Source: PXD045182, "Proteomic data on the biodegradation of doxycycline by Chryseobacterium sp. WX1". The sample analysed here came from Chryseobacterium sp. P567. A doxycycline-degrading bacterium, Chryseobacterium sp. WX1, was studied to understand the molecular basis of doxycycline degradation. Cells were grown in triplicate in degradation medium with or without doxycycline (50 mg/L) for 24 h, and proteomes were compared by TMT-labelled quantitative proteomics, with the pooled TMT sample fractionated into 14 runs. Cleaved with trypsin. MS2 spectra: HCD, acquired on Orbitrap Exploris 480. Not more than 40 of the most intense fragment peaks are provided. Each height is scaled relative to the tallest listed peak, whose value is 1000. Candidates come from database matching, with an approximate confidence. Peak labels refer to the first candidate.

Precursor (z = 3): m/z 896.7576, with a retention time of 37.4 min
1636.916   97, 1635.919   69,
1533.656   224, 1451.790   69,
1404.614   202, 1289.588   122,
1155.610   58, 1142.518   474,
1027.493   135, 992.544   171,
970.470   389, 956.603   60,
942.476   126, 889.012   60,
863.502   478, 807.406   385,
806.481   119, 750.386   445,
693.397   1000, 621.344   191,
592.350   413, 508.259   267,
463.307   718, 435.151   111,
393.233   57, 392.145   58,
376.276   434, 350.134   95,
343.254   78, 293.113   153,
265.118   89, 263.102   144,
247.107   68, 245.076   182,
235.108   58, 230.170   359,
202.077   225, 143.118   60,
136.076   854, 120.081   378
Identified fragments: y4 693.40 | immonium Y 136.08 | y2 463.31 | y6 863.50 | b8 1142.52 | b4 750.39 | y1 376.28 | y3 592.35 | b6 970.47 | b5 807.41 | immonium F 120.08 | tag ion 230.17 | b2 508.26 | b11 1533.66 | b10 1404.61 | b3 621.34 | int DE 245.08 | y7 992.54 | int EY 293.11 | int DF 263.10 | b7 1027.49 | a6 942.48 | b9 1289.59 | y5 806.48 | int GDFD 435.15 | int EGY 350.13 | int EY-28 265.12 | y8 1155.61 | int FDE 392.15 | int DF-28 235.11 | b1 393.23
Match: (+229.16)-YDIEGYGDFDEYEGITESK(+229.16), high, 99%
PTMs: a TMT 6/10/11-plex tag on the N-terminus and a TMT 6/10/11-plex tag on K19
Precursor mass error: -0.8 ppm
Cleavages seen: 18 of 18
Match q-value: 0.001
Source protein: M23ase beta-sheet core domain-containing protein (EU348_16550, A0A411DQR3)
Residues whose order the peaks leave open: none